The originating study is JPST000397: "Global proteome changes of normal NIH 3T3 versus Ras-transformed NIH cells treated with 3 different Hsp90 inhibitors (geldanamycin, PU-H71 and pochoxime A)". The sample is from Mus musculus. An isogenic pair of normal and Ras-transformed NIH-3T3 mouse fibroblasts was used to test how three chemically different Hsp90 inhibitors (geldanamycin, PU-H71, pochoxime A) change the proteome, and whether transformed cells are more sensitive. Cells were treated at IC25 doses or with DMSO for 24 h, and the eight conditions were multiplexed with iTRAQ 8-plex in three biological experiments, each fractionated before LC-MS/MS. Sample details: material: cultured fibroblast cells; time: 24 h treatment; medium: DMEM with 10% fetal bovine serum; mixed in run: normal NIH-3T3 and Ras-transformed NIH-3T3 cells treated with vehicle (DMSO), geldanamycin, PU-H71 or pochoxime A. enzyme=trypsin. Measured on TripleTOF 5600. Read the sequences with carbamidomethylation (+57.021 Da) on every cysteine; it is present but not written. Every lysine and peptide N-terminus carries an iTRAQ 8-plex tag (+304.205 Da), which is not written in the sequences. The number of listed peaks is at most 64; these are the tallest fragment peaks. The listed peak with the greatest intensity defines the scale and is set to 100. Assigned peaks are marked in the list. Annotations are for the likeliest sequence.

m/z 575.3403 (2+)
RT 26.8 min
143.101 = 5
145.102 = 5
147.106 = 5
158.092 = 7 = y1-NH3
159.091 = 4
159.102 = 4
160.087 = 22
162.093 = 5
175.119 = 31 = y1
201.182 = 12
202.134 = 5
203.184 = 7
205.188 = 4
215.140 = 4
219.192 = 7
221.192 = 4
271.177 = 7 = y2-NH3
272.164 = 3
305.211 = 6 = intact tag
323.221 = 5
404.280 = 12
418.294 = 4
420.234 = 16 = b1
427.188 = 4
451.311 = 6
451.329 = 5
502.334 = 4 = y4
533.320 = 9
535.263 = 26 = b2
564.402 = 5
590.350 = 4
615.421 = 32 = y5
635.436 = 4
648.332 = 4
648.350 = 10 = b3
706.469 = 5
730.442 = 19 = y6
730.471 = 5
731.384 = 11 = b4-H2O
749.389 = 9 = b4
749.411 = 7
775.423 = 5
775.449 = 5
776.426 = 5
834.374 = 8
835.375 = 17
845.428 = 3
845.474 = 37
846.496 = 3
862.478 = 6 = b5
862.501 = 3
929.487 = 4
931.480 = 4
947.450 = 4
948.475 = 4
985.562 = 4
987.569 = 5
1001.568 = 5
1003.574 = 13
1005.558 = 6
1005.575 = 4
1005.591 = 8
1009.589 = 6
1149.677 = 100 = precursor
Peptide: DDITLLR
ID confidence: 99%
PTMs: only the fixed ones; Molecular formula: C43[13C]7H88N13[15N]O16; Protein match: Early endosome antigen 1 (Eea1, Q8BL66); Residues whose order the peaks leave open: none